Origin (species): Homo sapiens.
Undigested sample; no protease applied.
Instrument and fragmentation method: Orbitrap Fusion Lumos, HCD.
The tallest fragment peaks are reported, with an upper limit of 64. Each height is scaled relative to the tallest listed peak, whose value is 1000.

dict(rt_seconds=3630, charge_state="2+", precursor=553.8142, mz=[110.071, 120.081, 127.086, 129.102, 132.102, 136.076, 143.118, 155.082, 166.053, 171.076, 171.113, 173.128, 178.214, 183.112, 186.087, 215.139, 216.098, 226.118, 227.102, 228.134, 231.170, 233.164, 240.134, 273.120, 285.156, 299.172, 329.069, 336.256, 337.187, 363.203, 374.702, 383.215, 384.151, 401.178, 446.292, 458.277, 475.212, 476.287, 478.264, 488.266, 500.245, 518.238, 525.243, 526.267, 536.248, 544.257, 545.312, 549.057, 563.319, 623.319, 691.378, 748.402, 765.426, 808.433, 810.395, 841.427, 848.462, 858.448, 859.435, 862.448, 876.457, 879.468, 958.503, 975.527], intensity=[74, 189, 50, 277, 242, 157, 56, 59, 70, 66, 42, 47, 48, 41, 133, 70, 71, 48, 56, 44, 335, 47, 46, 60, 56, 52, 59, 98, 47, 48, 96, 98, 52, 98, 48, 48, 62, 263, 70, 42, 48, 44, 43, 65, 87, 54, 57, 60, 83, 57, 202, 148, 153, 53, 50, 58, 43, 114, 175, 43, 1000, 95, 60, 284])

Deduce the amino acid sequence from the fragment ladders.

At charge 2+, a precursor m/z of 553.8142 gives a neutral mass of 1105.614 Da.

The b-ion series, read from the N-terminus, with a start of 1.007 (one proton):
b(n) 363.203: +362.196 = a gap, left open
b(n) 476.287: +113.084 = L/I
b(n) 563.319: +87.032 = S
b(n) 691.378: +128.059 = Q
b(n) 748.402: +57.024 = G
b(n) 876.457: +128.055 = Q
b(n) 975.527: +99.070 = V
Beyond the last b ion, up to the whole peptide (MH+, less water): 113.08 = L/I

Combined: [362.196]LSQGQVL. These steps give only the mass of each gap. Any L could be I.

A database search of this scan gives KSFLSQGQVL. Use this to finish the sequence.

KSF accounts for the 362.196 gap (calc. 362.195).
The whole peptide comes to 1105.613 Da, against 1105.614 measured.

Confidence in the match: high, 99%
Ions assigned:
132.102 → y1
231.170 → y2
363.203 → b3
476.287 → b4
563.319 → b5
691.378 → b6
748.402 → b7
374.702 → b7 2+
876.457 → b8
975.527 → b9
488.266 → b9 2+
458.277 → b4-H2O
545.312 → b5-H2O
337.187 → b6-H2O 2+
858.448 → b8-H2O
859.435 → b8-NH3
958.503 → b9-NH3
848.462 → a8
186.087 → int(QG)
216.098 → int(SQ)
228.134 → int(QV)
273.120 → int(SQG)
285.156 → int(GQV)
401.178 → int(SQGQ)
120.081 → imm F